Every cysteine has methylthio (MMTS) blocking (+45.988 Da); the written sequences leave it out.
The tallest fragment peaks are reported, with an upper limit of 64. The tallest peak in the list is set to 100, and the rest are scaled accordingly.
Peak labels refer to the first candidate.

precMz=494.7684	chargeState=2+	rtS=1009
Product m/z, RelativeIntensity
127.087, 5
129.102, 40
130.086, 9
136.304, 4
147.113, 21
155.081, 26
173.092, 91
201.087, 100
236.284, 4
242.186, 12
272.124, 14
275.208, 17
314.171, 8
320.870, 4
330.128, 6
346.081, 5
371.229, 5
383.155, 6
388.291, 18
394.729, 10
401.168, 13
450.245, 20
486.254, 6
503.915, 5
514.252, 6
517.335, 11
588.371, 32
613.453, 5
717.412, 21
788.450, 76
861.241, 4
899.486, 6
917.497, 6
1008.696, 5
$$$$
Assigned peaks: y1+ +K = 147.113 | y2+ +K = 275.208 | y3+ +L = 388.291 | y4+ +E = 517.335 | y5+ +A = 588.371 | y6+ +E = 717.412 | y7+ +A = 788.450 | y7++ = 394.729 | y8+ +E = 917.497 | b2+ +AE = 201.087 | b3+ +A = 272.124 | b4+ +E = 401.168 | y1-H2O+ = 129.102 | y1-NH3+ = 130.086 | y8-H2O+ = 899.486 | y8-H2O++ = 450.245 | b4-H2O+ = 383.155 | a2+ = 173.092 | parent-NH3++ = 486.254 | LK internal = 242.186 | AEL internal = 314.171 | EAE internal = 330.128 | ELK internal = 371.229
Possible sequences: {"AEAEAELKK": 0.99}
PTMs: none
Molecular formula: C42H73N11O16
Monoisotopic mass: 987.5237 Da
Mass error: -1.4 ppm
Intensity explained: 88%
Backbone bonds with an ion: 8 of 8
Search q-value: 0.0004
Observed mass: 987.522 Da
Residues the ladder does not order: none

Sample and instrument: The sample was taken from Marchantia polymorpha. The digesting enzyme was trypsin. Acquired on Orbitrap Exploris 480 with HCD.